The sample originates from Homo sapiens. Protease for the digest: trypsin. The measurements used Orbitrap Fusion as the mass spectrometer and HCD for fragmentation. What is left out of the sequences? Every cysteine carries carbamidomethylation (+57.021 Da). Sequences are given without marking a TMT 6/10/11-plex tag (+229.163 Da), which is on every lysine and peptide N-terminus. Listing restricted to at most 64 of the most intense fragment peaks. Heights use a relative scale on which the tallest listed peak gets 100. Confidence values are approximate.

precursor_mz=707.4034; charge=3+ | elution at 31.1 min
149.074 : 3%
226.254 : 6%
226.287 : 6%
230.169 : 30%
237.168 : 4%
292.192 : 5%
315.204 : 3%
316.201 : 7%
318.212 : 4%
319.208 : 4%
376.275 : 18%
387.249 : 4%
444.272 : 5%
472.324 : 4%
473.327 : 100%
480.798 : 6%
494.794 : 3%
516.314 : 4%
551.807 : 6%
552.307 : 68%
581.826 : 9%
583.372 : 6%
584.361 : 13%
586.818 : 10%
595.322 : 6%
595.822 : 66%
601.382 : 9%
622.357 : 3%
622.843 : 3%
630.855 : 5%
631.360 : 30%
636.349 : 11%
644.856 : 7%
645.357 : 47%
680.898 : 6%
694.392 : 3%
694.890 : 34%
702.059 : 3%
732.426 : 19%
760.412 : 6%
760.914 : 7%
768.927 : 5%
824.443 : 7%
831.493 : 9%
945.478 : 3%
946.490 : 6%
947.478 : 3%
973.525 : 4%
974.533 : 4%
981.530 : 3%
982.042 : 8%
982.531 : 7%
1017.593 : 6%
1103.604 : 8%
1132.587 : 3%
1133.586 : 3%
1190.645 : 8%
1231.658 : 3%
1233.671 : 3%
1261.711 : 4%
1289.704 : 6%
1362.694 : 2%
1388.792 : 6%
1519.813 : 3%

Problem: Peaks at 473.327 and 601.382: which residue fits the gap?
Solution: The gap equals 128.055 and corresponds to glutamine (Q), which has a residue mass of 128.059.

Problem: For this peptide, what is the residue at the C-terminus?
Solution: It is lysine (K).

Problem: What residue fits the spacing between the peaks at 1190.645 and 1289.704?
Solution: The match is valine (V): gap 99.059, residue mass 99.068.

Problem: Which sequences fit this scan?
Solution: GKENTDSVVMQPK
Probability: 99%
Competing matches: none in contention

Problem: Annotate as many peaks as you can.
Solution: 230.169 whole tag, 237.168 y2^2, 376.275 y1, 387.249 b3^2, 444.272 b4^2, 473.327 y2, 494.794 b5^2, 552.307 b6^2, 583.372 y3-H2O, 584.361 y3-NH3, 586.818 b7-H2O^2, 595.822 b7^2, 601.382 y3, 636.349 b8-H2O^2, 645.357 b8^2, 694.890 b9^2, 732.426 y4, 760.412 b10^2, 760.914 b10^2 iso1, 824.443 b11^2, 831.493 y5, 1017.593 y7, 1103.604 b6, 1190.645 b7, 1233.671 y9, 1261.711 a8, 1289.704 b8, 1519.813 b10

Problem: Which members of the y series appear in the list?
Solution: y1, y2, y3, y4, y5, y7 and y9.

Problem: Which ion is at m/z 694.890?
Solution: Ion: b9^2. m/z: 694.890. Corresponds to the first 9 residues (GKENTDSVV), charge 2+.

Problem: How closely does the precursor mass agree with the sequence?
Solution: Calculation gives m/z 707.4045, hence an error of -1.5 ppm.

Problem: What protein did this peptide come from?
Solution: CCAAT/enhancer-binding protein zeta (CEBPZ, Q03701), residues 769 to 781.